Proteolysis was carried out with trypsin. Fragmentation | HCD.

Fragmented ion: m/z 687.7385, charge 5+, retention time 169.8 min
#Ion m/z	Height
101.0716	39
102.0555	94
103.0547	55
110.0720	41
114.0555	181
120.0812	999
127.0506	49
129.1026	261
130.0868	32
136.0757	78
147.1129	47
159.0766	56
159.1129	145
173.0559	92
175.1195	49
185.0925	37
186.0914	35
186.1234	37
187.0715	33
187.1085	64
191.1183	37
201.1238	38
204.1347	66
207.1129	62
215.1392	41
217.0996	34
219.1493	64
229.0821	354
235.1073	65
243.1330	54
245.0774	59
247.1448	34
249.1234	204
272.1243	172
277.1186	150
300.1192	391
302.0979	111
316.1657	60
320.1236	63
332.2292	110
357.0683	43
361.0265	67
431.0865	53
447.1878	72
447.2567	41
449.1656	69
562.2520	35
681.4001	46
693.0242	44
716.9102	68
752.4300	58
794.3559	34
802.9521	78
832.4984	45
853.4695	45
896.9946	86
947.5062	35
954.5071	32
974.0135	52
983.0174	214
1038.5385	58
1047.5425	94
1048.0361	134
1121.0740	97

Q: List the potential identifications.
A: [Acetyl]-ADAFGDELFSVFEGDSTTAAGTKKDKEKDKGK, near certain

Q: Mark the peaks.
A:
ion	m/z
imm E	102.0555
b1	114.0555
imm F	120.0812
y1-H2O	129.1026
y1-NH3	130.0868
y1	147.1129
internal-GT	159.0766
internal-GD	173.0559
y2-H2O	186.1234
internal-DA	187.0715
y2-NH3	187.1085
y2	204.1347
internal-FS-CO	207.1129
internal-EL-CO	215.1392
internal-FS-H2O	217.0996
internal-VF-CO	219.1493
b2	229.0821
internal-FS	235.1073
internal-EL	243.1330
internal-DE	245.0774
internal-VF	247.1448
internal-FE-CO	249.1234
a3	272.1243
internal-FE	277.1186
b3	300.1192
internal-GDE	302.0979
internal-FGD	320.1236
y3	332.2292
b4	447.1878
y4	447.2567
internal-FGDE	449.1656
y13²⁺	716.9102
y14²⁺	752.4300
y15²⁺	802.9521
y16²⁺	853.4695
y17²⁺	896.9946
y18²⁺	954.5071
y19-H2O²⁺	974.0135
y19²⁺	983.0174
y20-H2O²⁺	1038.5385
y20²⁺	1047.5425
y20²⁺ iso1	1048.0361
y21²⁺	1121.0740